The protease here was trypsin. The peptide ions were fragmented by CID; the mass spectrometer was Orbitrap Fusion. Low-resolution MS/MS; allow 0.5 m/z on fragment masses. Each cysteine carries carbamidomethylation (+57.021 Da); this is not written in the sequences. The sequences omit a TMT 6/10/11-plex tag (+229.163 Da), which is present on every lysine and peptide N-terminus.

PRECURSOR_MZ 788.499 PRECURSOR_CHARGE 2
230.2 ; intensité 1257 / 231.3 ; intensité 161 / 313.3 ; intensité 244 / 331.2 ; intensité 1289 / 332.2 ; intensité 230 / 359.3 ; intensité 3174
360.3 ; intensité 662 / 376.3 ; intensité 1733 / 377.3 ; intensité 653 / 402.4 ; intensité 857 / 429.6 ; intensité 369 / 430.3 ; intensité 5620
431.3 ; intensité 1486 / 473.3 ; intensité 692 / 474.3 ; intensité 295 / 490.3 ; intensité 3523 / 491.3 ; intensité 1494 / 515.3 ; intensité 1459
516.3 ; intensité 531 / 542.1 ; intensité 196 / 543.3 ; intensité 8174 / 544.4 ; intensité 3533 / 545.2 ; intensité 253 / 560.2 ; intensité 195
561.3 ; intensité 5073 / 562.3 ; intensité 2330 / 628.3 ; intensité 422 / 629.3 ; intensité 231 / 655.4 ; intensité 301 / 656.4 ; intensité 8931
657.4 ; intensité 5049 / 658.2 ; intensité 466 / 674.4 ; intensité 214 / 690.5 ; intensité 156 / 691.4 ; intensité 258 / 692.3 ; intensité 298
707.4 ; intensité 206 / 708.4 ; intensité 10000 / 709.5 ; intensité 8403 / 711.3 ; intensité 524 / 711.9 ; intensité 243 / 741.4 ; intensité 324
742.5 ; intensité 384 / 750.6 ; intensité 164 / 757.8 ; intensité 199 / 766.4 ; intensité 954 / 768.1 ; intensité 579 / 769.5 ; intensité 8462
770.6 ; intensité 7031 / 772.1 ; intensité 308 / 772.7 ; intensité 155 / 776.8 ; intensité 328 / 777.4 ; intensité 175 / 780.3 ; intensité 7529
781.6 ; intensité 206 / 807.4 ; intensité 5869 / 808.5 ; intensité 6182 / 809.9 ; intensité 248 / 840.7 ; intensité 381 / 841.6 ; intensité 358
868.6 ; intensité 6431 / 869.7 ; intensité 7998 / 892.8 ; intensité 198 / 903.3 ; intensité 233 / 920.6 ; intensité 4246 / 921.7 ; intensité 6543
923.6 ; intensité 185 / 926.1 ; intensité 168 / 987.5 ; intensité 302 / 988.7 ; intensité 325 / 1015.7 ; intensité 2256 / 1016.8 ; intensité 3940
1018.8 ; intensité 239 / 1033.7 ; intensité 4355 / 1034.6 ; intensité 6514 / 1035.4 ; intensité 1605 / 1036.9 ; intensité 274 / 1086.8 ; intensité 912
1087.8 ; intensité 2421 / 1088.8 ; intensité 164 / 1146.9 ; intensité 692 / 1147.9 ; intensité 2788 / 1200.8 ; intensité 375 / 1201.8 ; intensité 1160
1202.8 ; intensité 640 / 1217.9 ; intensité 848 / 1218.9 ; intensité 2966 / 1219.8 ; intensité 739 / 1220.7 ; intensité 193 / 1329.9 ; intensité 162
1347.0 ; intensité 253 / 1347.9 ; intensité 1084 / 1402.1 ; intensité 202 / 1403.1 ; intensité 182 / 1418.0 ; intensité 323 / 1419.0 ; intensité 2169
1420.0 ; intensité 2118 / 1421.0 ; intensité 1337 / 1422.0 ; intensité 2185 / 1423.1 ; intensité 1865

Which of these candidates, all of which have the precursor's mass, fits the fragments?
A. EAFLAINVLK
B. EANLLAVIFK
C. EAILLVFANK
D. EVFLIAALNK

C, namely EAILLVFANK. Matches (b and y ions) = 9 for A, 10 for B, 18 for C and 9 for D.

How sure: 0.99
Marked peaks:
ion	m/z
a1	331.2
b1	359.3
b1 isotope	360.3
y1	376.3
a2	402.4
b2	430.3
b2 isotope	431.3
y2-NH3	473.3
y2-NH3 isotope	474.3
y2	490.3
y2 isotope	491.3
a3	515.3
b3	543.3
b3 isotope	544.4
y3	561.3
y3 isotope	562.3
a4	628.3
b4	656.4
b4 isotope	657.4
y4-NH3	691.4
y4	708.4
b5	769.5
y5	807.4
b6	868.6
y6	920.6
b7	1015.7
y7	1033.7
b8	1086.8
y8	1146.9
y9	1217.9